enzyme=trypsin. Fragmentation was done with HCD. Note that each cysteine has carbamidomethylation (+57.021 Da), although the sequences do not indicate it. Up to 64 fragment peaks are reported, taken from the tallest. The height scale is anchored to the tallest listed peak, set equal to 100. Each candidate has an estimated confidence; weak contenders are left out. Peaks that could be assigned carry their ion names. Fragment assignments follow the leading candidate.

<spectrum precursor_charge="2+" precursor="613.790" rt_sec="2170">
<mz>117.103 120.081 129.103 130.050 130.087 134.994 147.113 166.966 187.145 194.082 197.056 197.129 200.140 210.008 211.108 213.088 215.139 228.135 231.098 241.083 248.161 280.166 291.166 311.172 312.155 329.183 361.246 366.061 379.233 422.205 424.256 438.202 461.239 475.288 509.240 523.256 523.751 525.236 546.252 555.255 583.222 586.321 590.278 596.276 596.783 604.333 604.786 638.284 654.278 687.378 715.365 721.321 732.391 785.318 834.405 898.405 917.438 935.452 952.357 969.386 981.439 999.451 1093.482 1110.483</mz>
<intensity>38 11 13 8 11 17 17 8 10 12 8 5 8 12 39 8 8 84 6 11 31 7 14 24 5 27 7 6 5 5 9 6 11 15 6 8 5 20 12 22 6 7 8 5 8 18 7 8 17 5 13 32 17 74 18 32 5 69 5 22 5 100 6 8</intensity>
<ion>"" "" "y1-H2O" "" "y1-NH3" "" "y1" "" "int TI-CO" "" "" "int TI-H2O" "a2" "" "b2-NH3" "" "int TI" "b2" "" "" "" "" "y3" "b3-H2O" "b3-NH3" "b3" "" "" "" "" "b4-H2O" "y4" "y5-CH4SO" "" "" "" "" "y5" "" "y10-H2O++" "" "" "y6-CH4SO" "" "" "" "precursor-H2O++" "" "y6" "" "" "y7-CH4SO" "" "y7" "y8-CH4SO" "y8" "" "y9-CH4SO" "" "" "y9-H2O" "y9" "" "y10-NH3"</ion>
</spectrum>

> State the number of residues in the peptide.
A total of 11 residues.

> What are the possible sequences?
#1 VQTIMESM(ox)GSK, probability 95%
#2 VQTIM(ox)ESMGSK, probability 5%
Localization is not certain.

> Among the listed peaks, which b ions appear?
b2 and b3.

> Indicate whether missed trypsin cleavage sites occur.
Zero missed sites.

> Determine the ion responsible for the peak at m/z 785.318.
The ion at m/z 785.318 is y7, corresponding to the last 7 residues (MESMGSK), charge 1+.